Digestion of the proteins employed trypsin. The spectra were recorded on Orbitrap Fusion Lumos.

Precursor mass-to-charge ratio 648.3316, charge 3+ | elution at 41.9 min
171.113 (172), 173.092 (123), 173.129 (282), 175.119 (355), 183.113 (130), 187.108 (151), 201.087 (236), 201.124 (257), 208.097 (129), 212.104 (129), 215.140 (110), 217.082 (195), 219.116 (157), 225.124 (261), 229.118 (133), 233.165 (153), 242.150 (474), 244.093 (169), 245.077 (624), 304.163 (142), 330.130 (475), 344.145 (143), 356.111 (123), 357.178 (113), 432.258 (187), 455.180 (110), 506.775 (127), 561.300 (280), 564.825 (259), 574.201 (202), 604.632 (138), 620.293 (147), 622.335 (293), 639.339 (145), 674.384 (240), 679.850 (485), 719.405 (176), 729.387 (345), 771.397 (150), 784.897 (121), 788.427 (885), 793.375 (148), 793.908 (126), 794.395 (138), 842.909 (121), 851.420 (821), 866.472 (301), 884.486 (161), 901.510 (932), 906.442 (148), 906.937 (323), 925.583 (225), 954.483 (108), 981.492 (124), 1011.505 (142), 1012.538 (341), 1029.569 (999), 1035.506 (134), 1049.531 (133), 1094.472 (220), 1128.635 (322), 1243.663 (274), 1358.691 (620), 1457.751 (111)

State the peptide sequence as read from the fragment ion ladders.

Precursor record: m/z 648.3316 | charge 3+ | neutral mass 1941.973 Da.

y series, reading in from the C-terminus, initial value water plus a proton (19.018):
y1 175.119: +156.101 = R
y2 304.163: +129.044 = E
y3 432.258: +128.095 = K
y4 561.300: +129.042 = E
y5 674.384: +113.084 = L/I
y6 788.427: +114.043 = N
y7 901.510: +113.083 = L/I
y8 1029.569: +128.059 = Q
y9 1128.635: +99.066 = V
y10 1243.663: +115.028 = D
y11 1358.691: +115.028 = D
y12 1457.751: +99.060 = V
How far from the last y ion to MH+? 485.23 = a stretch that the mass alone does not identify

b-ion ladder, read starting at the N-terminus, from a single proton (1.007):
b2 242.150: +241.143 = a mass that would fit L/I + Q
b3 357.178: +115.028 = D

From b 357.178, y 1457.751 and the neutral mass: 129.06 = E

Sequence with mass gaps: <241.143>DEVDDVQLNLEKER. L is written for L/I.

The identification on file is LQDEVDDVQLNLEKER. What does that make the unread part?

The gap of 241.143 is LQ, calculated 241.143.
Whole peptide: calculated 1941.964 Da, measured 1941.973.

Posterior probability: 0.99
Annotated peaks: 175.119 -> y1, 201.124 -> internal-EV-CO, 217.082 -> internal-DE-CO, 225.124 -> b2-NH3, 229.118 -> internal-EV, 242.150 -> b2, 244.093 -> internal-QD, 245.077 -> internal-DE, 304.163 -> y2, 330.130 -> internal-VDD, 344.145 -> internal-DEV, 357.178 -> b3, 432.258 -> y3, 506.775 -> y8-NH3++, 561.300 -> y4, 564.825 -> y9++, 622.335 -> y10++, 674.384 -> y5, 679.850 -> y11++, 729.387 -> y12++, 771.397 -> y6-NH3, 784.897 -> y13-H2O++, 788.427 -> y6, 793.908 -> y13++, 842.909 -> y14-NH3++, 851.420 -> y14++, 884.486 -> y7-NH3, 901.510 -> y7, 906.442 -> y15-H2O++, 906.937 -> y15-NH3++, 1012.538 -> y8-NH3, 1029.569 -> y8, 1128.635 -> y9, 1243.663 -> y10, 1358.691 -> y11, 1457.751 -> y12